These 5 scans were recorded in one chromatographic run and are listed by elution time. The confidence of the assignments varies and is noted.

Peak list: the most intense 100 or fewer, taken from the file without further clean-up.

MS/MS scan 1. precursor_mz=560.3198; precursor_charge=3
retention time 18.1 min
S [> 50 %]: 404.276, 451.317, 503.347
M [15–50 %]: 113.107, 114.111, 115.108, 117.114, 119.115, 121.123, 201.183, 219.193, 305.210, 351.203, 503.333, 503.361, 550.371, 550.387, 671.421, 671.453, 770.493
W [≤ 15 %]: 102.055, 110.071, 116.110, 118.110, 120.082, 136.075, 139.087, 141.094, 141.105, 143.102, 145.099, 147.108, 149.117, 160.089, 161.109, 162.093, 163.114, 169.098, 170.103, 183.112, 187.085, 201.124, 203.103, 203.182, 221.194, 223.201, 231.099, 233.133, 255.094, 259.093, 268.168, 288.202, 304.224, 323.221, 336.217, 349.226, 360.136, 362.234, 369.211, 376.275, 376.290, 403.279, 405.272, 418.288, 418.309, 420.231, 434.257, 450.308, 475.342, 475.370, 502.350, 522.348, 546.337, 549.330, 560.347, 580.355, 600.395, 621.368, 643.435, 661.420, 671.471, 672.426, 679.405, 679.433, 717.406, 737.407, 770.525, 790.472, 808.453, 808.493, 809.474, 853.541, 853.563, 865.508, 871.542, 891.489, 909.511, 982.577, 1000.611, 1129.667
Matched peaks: none
Peptide matches: unidentified

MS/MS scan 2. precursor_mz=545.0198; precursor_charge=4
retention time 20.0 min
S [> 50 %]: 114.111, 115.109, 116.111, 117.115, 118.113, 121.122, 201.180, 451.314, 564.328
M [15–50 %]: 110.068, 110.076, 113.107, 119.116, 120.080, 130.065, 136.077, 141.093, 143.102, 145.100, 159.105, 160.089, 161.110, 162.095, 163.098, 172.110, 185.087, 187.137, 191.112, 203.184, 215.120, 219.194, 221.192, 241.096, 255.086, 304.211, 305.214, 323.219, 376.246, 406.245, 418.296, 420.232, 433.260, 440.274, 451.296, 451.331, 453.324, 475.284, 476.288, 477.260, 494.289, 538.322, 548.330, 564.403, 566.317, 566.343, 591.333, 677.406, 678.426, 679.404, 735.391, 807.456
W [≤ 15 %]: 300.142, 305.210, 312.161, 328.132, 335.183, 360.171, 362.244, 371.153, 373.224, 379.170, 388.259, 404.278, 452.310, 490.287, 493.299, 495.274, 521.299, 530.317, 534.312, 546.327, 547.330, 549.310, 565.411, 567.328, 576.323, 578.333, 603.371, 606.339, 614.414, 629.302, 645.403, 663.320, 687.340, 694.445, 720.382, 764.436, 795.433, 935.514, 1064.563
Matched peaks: none
Peptide matches: unidentified

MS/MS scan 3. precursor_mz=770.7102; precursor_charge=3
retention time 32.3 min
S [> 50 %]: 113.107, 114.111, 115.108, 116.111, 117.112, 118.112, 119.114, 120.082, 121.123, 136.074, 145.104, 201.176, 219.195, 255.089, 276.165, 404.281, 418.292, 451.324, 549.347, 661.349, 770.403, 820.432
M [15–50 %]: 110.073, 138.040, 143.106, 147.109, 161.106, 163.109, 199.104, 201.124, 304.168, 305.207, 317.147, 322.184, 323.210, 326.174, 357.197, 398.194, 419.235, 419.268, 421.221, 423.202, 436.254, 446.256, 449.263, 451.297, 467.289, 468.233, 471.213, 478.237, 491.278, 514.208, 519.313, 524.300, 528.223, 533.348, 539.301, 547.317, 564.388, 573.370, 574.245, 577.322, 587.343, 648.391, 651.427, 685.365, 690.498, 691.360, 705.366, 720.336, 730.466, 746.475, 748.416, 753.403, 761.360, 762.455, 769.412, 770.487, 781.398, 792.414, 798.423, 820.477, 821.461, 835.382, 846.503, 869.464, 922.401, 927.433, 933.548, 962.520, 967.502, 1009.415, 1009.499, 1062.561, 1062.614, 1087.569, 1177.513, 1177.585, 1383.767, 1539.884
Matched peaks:
  113.107 reporter ion
  114.111 reporter ion
  115.108 reporter ion
  116.111 reporter ion
  117.112 reporter ion
  118.112 reporter ion
  119.114 reporter ion
  121.123 reporter ion
  276.165 y2
  418.292 b1
  549.347 b2
  648.391 b3
  720.336 y6
  820.432 b5
  835.382 y7
  922.401 y8
  933.548 b6
  1009.415 y9
  1062.561 b7
  1177.513 y11
Peptide matches:
  [iTRAQ8plex]-LMVGDLEAPASSDELSDTR	55%
  something else	45%

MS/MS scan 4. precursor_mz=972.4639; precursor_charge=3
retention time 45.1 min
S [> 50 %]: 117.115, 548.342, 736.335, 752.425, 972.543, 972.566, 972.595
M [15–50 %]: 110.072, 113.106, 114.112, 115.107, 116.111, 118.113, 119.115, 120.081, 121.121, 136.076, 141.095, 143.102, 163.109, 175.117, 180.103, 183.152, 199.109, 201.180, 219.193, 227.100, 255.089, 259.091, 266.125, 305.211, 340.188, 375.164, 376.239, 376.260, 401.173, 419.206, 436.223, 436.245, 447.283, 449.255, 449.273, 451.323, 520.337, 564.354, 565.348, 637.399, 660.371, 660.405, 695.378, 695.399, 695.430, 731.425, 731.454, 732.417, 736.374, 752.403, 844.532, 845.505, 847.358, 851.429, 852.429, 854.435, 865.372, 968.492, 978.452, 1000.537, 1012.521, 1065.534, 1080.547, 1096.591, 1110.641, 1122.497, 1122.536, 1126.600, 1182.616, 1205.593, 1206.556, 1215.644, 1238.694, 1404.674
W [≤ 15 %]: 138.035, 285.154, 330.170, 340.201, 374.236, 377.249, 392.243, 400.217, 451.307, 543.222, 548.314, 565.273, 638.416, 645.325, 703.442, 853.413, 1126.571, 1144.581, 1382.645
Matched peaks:
  113.106 reporter ion
  114.112 reporter ion
  115.107 reporter ion
  116.111 reporter ion
  117.115 reporter ion
  118.113 reporter ion
  119.115 reporter ion
  121.121 reporter ion
  136.076 imm(Y)
  175.117 y1
  305.211 tag ion
  375.164 int PYN
  392.243 b1
  419.206 y4-NH3
  436.223 y4
  449.273 b2
  520.337 a3
  548.342 b3
  565.273 y5
  695.399 b4
  736.335 y7
  752.425 b5
  847.358 y8-H2O
  865.372 y8
  978.452 y9
  1012.521 b7
  1122.536 y11
  1126.571 b8
  1382.645 y13
  1404.674 b10
Peptide matches:
  [iTRAQ8plex]-SGVFGPYNYDELM[Oxidation]GSLEGNEGFGR	99%
Error: +10.7 ppm | Bonds covered: 16 of 23

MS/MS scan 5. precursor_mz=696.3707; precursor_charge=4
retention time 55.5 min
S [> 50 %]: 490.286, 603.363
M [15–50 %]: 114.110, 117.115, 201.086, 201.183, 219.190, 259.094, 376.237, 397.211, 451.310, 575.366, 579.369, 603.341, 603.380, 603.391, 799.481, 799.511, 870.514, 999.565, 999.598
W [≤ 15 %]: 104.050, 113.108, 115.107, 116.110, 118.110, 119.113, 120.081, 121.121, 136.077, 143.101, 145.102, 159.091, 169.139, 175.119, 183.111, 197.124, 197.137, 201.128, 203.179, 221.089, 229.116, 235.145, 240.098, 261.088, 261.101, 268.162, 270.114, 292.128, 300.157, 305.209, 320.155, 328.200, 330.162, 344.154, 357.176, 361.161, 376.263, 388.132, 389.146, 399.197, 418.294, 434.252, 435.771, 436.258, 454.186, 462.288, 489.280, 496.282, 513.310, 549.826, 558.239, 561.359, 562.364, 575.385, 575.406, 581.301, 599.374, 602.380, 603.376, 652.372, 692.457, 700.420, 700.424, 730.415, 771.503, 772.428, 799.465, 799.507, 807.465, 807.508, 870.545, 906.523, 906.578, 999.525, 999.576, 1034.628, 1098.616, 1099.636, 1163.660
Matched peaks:
  104.050 imm(M)
  113.108 reporter ion
  114.110 reporter ion
  115.107 reporter ion
  116.110 reporter ion
  117.115 reporter ion
  118.110 reporter ion
  119.113 reporter ion
  121.121 reporter ion
  136.077 imm(Y)
  292.128 int YGA
  300.157 int VAE
  357.176 int EQV
  389.146 int MEQ
  397.211 int PVAE
  451.310 y1
  462.288 a2
  490.286 b2
  575.385 a3
  579.369 y2
  603.376 b3
  692.457 y3
  700.424 b4
  771.503 a5
  799.507 b5
  870.545 b6
  999.576 b7
  1034.628 y6
  1163.660 y7
Peptide matches:
  [iTRAQ8plex]-ANIPVAEVVYGAMEQVDLQK[iTRAQ8plex]	99%
Error: -23.7 ppm | Bonds covered: 11 of 19

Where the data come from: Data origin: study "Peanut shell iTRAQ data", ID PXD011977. Taxonomy: Arachis hypogaea. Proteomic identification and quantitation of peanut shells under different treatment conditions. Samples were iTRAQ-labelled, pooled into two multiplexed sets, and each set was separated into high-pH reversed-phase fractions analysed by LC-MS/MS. The sample: run type: fraction series; material: shell; extract: high-pH reversed-phase peptide fraction; itraq channels: mixed treatment conditions. Proteins were cut into peptides with trypsin. Recorded on TripleTOF 5600.